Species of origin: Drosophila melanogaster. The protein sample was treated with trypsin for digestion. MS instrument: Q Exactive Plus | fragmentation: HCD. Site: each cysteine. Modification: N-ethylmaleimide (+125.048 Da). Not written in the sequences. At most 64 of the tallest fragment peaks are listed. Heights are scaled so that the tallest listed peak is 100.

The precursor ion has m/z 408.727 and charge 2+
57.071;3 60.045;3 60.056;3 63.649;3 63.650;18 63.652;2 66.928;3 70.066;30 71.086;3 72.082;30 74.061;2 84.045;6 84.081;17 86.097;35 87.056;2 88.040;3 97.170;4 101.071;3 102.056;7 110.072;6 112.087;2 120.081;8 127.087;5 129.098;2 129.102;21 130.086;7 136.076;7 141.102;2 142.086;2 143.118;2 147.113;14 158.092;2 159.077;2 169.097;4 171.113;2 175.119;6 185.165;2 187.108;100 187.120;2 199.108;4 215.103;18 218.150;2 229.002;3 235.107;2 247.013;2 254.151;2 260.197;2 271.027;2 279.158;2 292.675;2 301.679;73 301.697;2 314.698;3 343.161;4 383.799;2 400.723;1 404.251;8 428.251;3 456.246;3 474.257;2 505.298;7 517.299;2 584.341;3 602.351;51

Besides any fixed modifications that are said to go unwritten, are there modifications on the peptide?
No, none to report.

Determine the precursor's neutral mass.
Applying (m/z − 1.00728) × 2 yields 815.439 Da.

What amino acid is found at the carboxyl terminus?
That is lysine (K).

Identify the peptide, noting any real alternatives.
DVPTSGLK 0.95

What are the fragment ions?
a(2) 187.108
y(6)++ 301.679
y(6) 602.351
immonium L/I 86.097
immonium V 72.082
immonium P 70.066
y(1)-H2O 129.102
b(2) 215.103
immonium K-NH3 84.081
y(1) 147.113
y(4) 404.251
y(1)-NH3 130.086
y(5) 505.298
internal-PT 199.108
internal-PTSG 343.161
y(6)-H2O 584.341
immonium S 60.045
a(1) 88.040
internal-PTSGL 456.246
immonium T 74.061
internal-GL 171.113
y(6)-H2O++ 292.675
internal-GL-CO 143.118
y(2) 260.197

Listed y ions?
y1, y2, y4, y5 and y6.

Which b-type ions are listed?
b2.